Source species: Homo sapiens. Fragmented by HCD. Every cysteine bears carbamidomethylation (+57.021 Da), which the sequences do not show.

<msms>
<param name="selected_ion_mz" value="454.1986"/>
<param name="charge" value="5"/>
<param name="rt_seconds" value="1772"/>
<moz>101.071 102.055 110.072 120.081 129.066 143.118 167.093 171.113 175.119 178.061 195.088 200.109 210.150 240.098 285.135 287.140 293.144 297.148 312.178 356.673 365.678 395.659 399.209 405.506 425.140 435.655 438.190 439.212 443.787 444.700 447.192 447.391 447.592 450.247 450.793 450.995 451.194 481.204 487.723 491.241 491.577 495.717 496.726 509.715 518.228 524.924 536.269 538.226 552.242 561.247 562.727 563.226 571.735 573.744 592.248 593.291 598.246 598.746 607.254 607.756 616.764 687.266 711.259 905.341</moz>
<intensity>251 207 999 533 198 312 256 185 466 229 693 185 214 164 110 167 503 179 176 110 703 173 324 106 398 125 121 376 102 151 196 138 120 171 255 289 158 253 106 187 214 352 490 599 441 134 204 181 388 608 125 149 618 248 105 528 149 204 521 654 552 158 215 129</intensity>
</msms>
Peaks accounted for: y1 +R = 175.119, y2 +H = 312.178, y3 +S = 399.209, y3++ = 200.109, y4 +H = 536.269, y5 +G = 593.291, y5++ = 297.148, y6++ +H = 365.678, y7++ +F = 439.212, y7+++ = 293.144, y8++ +D = 496.726, y9++ +E = 561.247, b2 +GH = 195.088, b4 +DD = 425.140, b5 +L = 538.226, b7++ +HD = 395.659, b8 +D = 905.341, b9++ +L = 509.715, b10++ +Q = 573.744, y6-H2O++ = 356.673, y8-H2O++ = 487.723, y9-H2O++ = 552.242, y10-NH3++ = 616.764, b12-NH3++ = 687.266, a2 = 167.093, precursor-NH3^5 = 450.793, int. FH = 285.135, int. HDDL = 481.204, Imm-Q = 101.071, Imm-E = 102.055, Imm-H = 110.072, Imm-F = 120.081, precursor-NH3^5 isotope = 450.995, precursor-NH3^5 2nd isotope = 451.194
Best hit: GHDDLHDDLQEDFHGHSHR [0.99]
Modifications: none; Formula: C94H131N33O34; Monoisotopic mass: 2265.9536 Da; Bond coverage: 15 of 18; From protein: Zinc transporter SLC39A7 (SLC39A7, Q92504); Protein positions: 30-48; Observed mass: 2265.957 Da; Order not shown by the fragments: G1-H2, H6-D7